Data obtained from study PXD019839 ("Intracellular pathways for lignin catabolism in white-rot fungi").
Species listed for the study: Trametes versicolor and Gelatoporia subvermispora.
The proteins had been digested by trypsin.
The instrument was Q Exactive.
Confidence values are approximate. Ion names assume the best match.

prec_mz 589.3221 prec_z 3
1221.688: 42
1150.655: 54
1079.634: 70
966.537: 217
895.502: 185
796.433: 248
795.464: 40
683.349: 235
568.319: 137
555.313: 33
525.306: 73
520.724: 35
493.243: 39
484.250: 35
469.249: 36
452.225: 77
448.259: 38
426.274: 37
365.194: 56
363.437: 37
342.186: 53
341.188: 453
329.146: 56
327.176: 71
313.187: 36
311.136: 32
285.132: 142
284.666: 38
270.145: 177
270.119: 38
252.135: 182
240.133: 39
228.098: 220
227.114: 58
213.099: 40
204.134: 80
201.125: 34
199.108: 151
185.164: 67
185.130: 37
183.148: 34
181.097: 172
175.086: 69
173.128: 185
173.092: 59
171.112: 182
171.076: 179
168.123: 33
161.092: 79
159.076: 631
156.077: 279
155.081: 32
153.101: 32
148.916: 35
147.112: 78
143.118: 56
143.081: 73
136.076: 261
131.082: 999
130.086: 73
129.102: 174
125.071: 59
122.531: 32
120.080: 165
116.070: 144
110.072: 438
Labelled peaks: 147.112 y_1 +K | 204.134 y_2 +G | 341.188 y_3 +H | 469.249 y_4 +Q | 568.319 y_5 +V | 284.666 y_5++ | 683.349 y_6 +N(+0.98) | 796.433 y_7 +I | 895.502 y_8 +V | 448.259 y_8++ | 966.537 y_9 +A | 1079.634 y_10 +L | 1150.655 y_11 +A | 1221.688 y_12 +A | 159.076 b_2 +SA | 129.102 y_1-H2O | 130.086 y_1-NH3 | 452.225 y_4-NH3 | 228.098 b_3-H2O | 329.146 b_4-H2O | 131.082 a_2 | 143.081 internal AA | 143.118 internal AV-CO | 155.081 internal TA-H2O | 171.112 internal AV | 173.092 internal TA | 181.097 internal TP-H2O | 185.130 internal AL | 199.108 internal TP | 252.135 internal PTA-H2O | 270.145 internal PTA | 365.194 internal VQH | 525.306 internal PTAALA | 110.072 imm. H
Assignment: SASTPTAALAVIN(+0.98)VQHGK 0.99
Error: +4.2 ppm; Explained intensity: 70%; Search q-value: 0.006